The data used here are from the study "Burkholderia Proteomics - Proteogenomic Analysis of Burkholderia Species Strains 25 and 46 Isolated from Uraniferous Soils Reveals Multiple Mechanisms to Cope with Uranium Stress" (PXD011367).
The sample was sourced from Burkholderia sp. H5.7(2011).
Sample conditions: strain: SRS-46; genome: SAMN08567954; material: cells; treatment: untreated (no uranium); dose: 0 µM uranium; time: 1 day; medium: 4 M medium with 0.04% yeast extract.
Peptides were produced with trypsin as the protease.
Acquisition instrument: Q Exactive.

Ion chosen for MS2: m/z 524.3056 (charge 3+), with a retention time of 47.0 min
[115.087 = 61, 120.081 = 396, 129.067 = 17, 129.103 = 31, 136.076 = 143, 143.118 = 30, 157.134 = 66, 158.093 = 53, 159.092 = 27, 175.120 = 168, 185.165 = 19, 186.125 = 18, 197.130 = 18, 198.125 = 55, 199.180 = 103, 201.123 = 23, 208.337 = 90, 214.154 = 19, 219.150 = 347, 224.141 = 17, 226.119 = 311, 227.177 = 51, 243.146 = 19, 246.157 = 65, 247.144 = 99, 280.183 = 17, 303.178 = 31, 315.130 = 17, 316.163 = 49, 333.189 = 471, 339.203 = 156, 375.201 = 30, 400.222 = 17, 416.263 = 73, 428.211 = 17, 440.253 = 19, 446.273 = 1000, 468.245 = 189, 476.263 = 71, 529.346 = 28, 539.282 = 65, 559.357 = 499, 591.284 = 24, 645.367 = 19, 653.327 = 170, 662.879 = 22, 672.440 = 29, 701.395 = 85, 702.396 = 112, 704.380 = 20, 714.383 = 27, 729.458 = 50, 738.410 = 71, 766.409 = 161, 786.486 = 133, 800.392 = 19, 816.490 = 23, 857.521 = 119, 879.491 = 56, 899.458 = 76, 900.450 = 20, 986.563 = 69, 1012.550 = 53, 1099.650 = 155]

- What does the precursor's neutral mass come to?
  It is 1569.895 Da, since (m/z − 1.00728) × 3 gives that value.

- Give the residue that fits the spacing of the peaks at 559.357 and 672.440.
  A gap of 113.083 fits leucine or isoleucine (L/I), residue mass 113.084.

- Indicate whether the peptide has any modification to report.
  No, nothing to report.

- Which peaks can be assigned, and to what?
  175.120 y(1) +R, 246.157 y(2) +A, 333.189 y(3) +S, 446.273 y(4) +I, 559.357 y(5) +I, 280.183 y(5)++, 672.440 y(6) +L, 729.458 y(7) +G, 786.486 y(8) +G, 857.521 y(9) +A, 986.563 y(10) +E, 1099.650 y(11) +L, 662.879 y(13)++ +PQ, 247.144 b(2) +FV, 714.383 b(6), 899.458 b(9) +AGG, 1012.550 b(10) +L, 158.093 y(1)-NH3, 316.163 y(3)-NH3, 219.150 a(2), 129.067 internal-AG, 197.130 internal-VP, 198.125 internal-PQ-CO, 199.180 internal-LI-CO, 201.123 internal-IS, 226.119 internal-PQ, 227.177 internal-LI, 339.203 internal-PQL, 468.245 internal-PQLE, 539.282 internal-PQLEA, 120.081 immonium F

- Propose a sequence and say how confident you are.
  #1 FVPQLEAGGLIISAR - high
Likely co-fragmented peptide: AENIYYIGDLIQR, charge 3, m/z 523.28; its peaks: 303.178 y(2), 315.130 b(3), 416.263 y(3), 428.211 b(4), 529.346 y(4), 701.395 y(6)